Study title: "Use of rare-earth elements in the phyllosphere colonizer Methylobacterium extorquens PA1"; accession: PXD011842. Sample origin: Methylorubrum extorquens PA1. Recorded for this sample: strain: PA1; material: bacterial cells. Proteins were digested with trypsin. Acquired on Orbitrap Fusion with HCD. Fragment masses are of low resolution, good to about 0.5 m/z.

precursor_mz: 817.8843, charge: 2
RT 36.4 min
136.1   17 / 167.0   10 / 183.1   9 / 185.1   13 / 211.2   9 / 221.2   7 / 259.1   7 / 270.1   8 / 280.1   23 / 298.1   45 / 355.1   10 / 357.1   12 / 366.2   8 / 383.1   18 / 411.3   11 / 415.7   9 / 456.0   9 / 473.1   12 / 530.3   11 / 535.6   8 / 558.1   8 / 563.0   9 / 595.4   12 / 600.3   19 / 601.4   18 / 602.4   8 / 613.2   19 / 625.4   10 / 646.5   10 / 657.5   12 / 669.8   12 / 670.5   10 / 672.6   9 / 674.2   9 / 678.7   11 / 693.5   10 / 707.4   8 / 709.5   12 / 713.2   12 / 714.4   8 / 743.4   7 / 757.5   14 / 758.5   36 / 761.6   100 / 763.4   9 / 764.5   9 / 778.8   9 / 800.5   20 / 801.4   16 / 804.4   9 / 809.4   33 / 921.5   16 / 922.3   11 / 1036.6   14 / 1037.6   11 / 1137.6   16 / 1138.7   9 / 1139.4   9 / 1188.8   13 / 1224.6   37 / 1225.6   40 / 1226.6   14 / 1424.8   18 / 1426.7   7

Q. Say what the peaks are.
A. 600.3 [y5], 763.4 [y6 +Y], 921.5 [y8 +SA], 1036.6 [y9 +D], 1137.6 [y10 +T], 1224.6 [y11 +S], 1424.8 [y13 +SI], 713.2 [y13^2], 761.6 [y14^2 +P], 211.2 [b2 +IP], 298.1 [b3 +S], 411.3 [b4 +I], 280.1 [b3-18], 183.1 [a2], 270.1 [a3], 136.1 [Y immonium], 922.3 [y8+i], 1037.6 [y9+i], 1138.7 [y10+i]

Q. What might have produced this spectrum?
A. IPSISTDSAYAGHC[+57.0215]R
Est. probability: 99%

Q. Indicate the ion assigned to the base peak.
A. It is y14^2 at m/z 761.6: the last 14 residues (PSISTDSAYAGHCR), charge 2+.

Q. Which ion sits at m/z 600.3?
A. The signal at m/z 600.3 corresponds to y5, namely the last 5 residues (AGHCR), charge 1+.

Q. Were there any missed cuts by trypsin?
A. No missed cleavages.

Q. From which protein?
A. Peptidase (TK0001_5385, A0A2N9AXB6), residues 29 to 43.